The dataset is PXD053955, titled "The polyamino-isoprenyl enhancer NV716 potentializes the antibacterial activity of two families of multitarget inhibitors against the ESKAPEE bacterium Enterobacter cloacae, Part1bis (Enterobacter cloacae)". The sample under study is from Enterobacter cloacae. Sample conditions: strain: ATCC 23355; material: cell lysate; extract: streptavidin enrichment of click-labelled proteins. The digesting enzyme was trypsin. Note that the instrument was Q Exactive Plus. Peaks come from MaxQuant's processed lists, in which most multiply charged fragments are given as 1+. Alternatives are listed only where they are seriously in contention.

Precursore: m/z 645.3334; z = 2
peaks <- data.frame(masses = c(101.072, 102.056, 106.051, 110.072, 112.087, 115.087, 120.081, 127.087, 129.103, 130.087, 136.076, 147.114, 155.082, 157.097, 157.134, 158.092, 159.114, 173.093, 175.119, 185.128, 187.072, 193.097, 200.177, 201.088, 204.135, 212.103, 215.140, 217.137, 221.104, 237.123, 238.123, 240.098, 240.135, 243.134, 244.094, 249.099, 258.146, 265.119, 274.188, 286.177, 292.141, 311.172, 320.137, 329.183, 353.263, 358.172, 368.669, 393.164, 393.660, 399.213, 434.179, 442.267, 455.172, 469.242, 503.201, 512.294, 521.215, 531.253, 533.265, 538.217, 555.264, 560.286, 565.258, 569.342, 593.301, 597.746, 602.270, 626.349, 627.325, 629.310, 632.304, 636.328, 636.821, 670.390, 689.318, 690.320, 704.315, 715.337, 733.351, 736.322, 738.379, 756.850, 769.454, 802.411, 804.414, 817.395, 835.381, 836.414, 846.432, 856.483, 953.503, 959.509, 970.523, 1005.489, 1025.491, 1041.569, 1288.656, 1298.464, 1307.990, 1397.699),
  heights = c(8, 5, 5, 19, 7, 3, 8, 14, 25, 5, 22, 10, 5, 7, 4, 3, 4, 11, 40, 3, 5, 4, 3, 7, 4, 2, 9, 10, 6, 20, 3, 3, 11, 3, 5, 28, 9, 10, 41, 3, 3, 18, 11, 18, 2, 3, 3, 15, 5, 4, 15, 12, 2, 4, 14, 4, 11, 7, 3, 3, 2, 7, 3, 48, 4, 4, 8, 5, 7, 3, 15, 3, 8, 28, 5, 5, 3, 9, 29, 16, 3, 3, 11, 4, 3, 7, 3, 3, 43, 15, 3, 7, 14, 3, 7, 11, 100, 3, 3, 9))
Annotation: 175.12: y1 +R; 569.34: y5; 670.39: y6 +T; 769.45: y7 +V; 856.48: y8 +S; 1041.57: y10 +AN; 249.10: b2 +[-17.0265]-QH; 320.14: b3 +A; 434.18: b4 +N; 521.22: b5 +S; 158.09: y1-NH3; 953.50: y9-NH3; 503.20: b5-H2O; 602.27: b6-H2O; 221.10: a2; 292.14: a3; 636.33: p-H2O++; 636.82: p-NH3++; 101.07: imm. Q; 110.07: imm. H; 112.09: imm. R-NH3
Rank 1: [-17.0265]-QHANSVTPPLSR (0.99)
Mods: cyclisation to pyroglutamate on the N-terminus
Elemental formula: C55H88N18O18
Calculated monoisotopic mass: 1288.6524 Da
Precursor error: -0.1 ppm
Matched intensity: 29%
Cleavages seen: 7 of 11
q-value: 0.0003
Protein match: Tar ligand binding domain-containing protein (HWQ14_08770, A0A7H8UEC8)
Taxon: Enterobacter cloacae
Measured neutral mass: 1288.652 Da